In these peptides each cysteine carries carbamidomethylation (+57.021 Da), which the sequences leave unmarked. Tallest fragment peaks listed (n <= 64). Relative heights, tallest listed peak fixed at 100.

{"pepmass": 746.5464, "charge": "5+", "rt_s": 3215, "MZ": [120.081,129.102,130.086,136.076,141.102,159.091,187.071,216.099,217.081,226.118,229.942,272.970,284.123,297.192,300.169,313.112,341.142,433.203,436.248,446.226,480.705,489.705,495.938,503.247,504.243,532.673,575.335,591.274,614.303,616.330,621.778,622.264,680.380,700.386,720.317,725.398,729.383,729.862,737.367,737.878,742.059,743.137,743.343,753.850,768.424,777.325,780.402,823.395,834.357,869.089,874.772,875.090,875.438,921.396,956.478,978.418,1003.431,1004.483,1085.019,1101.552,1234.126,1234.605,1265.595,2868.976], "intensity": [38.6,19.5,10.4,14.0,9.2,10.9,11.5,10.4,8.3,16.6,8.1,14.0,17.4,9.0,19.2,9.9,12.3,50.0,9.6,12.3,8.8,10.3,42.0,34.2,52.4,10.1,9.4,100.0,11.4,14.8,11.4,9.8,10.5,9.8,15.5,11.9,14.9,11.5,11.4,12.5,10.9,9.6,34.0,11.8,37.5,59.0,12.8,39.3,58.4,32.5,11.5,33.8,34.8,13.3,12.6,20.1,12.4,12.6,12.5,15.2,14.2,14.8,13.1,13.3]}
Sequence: LWTIHELLQDSKPDKDMEASEPGEGSGGESAGGGDK selected as M+1 80% or LWTIHELLQ(+0.98)DSKPDKDMEASEPGEGSGGESAGGGDK 10%
A deamidated peptide is hard to tell from a heavier isotope of the unmodified one.
Observed mass: 3727.696 Da (M+1 peak)
Labelled peaks, taking the likeliest candidate:
129.102 → y1-H2O
130.086 → y1-NH3
159.091 → W immonium
216.099 → internal-SAG
284.123 → internal-EPG
300.169 → b2
341.142 → internal-PGEG
433.203 → y5
480.705 → y12-H2O++
489.705 → y12++
504.243 → y6
591.274 → y7
616.330 → b10-H2O++
622.264 → y15-H2O++
720.317 → y8
777.325 → y9
780.402 → b6
834.357 → y10
921.396 → y11
978.418 → y12

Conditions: This sample is of Homo sapiens origin. The proteins were cleaved with trypsin. Peptides were fragmented with HCD.